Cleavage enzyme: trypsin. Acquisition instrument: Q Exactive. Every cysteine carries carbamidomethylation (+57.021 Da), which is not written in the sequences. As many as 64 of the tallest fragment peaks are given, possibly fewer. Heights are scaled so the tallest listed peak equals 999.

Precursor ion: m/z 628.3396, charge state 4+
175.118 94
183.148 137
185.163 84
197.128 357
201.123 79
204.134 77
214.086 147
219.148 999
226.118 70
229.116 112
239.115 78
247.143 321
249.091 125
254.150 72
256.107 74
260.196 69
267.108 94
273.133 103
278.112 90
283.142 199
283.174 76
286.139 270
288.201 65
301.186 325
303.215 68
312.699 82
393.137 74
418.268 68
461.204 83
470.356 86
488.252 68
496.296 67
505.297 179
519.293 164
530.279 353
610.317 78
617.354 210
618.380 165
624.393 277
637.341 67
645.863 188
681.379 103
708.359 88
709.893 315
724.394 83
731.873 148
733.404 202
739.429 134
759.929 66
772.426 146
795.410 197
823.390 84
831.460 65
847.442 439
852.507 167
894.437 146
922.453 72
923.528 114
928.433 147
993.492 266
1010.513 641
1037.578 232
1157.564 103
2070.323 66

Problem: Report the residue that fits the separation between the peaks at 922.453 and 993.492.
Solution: Observed 71.039, residue mass 71.037, matched to alanine (A).

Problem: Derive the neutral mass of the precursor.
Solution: The m/z less the proton mass (1.00728), all multiplied by 4, is 2509.329 Da.

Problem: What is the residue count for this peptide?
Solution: Residues: 25.

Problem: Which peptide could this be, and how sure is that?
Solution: VGEVVEHTAAVGAGPVNALDHALRK (0.99)

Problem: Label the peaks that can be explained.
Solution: 226.12 AGP internal | 247.14 y6^3 | 254.15 GPV internal | 286.14 b3 | 303.22 y2 | 312.70 y5^2 | 488.25 b10-H2O^2 | 519.29 y9^2 | 610.32 PVNALD internal | 617.35 y11^2 | 624.39 y5 | 637.34 y12-NH3^2 | 645.86 y12^2 | 681.38 y13^2 | 709.89 y14^2 | 739.43 y6 | 852.51 y7 | 922.45 b9 | 923.53 y8 | 993.49 b10 | 1037.58 y9
Likely also present: VFYNDLSSAIK, charge 2, m/z 628.82; its peaks: 260.20 y2 | 505.30 y5 | 618.38 y6 | 733.40 y7 | 847.44 y8 | 1010.51 y9